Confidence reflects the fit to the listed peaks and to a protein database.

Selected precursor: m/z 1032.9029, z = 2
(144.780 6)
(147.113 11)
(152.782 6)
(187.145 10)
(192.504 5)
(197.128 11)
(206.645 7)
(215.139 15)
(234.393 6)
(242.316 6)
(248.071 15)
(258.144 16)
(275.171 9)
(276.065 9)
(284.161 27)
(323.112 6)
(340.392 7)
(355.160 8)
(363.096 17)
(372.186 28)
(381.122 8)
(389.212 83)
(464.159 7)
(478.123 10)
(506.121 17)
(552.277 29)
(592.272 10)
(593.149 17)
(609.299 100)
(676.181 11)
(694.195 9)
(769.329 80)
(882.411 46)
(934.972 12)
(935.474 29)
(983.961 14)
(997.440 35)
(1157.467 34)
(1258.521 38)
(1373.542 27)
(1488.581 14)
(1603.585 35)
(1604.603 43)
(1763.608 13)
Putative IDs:
#1 ITSC(+57.02)DDDTC(+57.02)DLC(+57.02)GYNQK: 0.99
Mods: carbamidomethylation on C4, carbamidomethylation on C9 and carbamidomethylation on C12; Elemental formula: C80H125N23O35S3; Monoisotopic mass: 2063.7871 Da; Precursor mass error: +2.0 ppm; Share of listed intensity explained: 79%; Bonds covered: 15 of 16; Protein: Transmembrane channel-like protein 7 (TMC7, Q7Z402); Organism: Homo sapiens; Order taken from the database: I1-T2
Marked peaks: {"y1": 147.113, "a2": 187.145, "b2-H2O": 197.128, "b2": 215.139, "internal SC(+57.02)": 248.071, "y2-NH3": 258.144, "y2": 275.171, "internal C(+57.02)D": 276.065, "b3-H2O": 284.161, "internal SC(+57.02)D": 363.096, "y3-NH3": 372.186, "internal C(+57.02)GY": 381.122, "y3": 389.212, "internal SC(+57.02)DD": 478.123, "internal C(+57.02)DDD": 506.121, "y4": 552.277, "y5-NH3": 592.272, "y5": 609.299, "y6": 769.329, "y7": 882.411, "y8": 997.440, "y9": 1157.467, "y10": 1258.521, "y11": 1373.542, "y12": 1488.581, "y13": 1603.585, "y14": 1763.608}

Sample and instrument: organism=Homo sapiens. Sample conditions: strain: LoVo. Digestion protease: trypsin. These are HCD spectra.